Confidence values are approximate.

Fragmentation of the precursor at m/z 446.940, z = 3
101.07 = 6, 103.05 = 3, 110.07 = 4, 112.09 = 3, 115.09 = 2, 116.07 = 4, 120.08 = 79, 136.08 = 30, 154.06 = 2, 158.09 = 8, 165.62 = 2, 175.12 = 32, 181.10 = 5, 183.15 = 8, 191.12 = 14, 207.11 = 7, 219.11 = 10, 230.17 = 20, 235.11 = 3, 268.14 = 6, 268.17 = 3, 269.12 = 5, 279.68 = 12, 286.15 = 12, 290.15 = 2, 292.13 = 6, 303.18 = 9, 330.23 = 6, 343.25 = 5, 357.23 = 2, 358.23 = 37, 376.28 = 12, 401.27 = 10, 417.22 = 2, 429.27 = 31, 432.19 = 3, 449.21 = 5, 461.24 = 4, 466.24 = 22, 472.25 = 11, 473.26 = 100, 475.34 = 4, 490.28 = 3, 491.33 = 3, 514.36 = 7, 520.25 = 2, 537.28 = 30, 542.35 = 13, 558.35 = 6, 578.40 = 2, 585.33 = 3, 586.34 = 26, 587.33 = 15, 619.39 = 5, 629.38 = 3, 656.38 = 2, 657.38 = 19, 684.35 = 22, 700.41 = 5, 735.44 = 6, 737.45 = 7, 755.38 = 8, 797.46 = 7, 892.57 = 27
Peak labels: 175.12 y1+ +R, 417.22 y3+ +QN, 587.33 y5+ +GL, 700.41 y6+ +I, 797.46 y7+ +P, 358.23 b1+ +[TMT6plex]-Q, 429.27 b2+ +A, 542.35 b3+ +I, 158.09 y1-NH3+, 330.23 a1+, 401.27 a2+, 514.36 a3+, 268.17 int(PIG), 101.07 imm. Q, 112.09 imm. R-NH3, 230.17 tag ion
Putative IDs: {"[TMT6plex]-QAIPIGLQNR": "90%", "[TMT6plex]-QAIPIGLNQR": "10%"}
The order of two neighbouring residues is in doubt.
Elemental formula: C56[13C]4H104N17[15N]O16 | Theoretical neutral mass: 1337.7982 Da | Matched intensity: 27% | Bonds covered: 7 of 9 | Protein match: Probable ATP-dependent RNA helicase DDX23 (DDX23, Q9BUQ8) | Position in protein: 420-429 | Order not fixed by the main ion series: G6-L7, Q8-N9

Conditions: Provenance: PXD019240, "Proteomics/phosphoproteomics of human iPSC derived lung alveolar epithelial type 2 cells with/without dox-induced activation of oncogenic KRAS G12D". Organism(s): Homo sapiens. Experimental condition: strain: iPSC line with NKX2-1 GFP and SFTPC tdTomato reporters; material: iPSC-derived alveolar epithelial type 2 cells; genotype: doxycycline-inducible KRAS G12D in AAVS1; extract: whole proteome; tmt mix: doxycycline vs vehicle. Digested with trypsin. Recorded on Q Exactive HF-X. These are deconvoluted peaks, so an ion of higher charge, the precursor included, can appear at its 1+ m/z.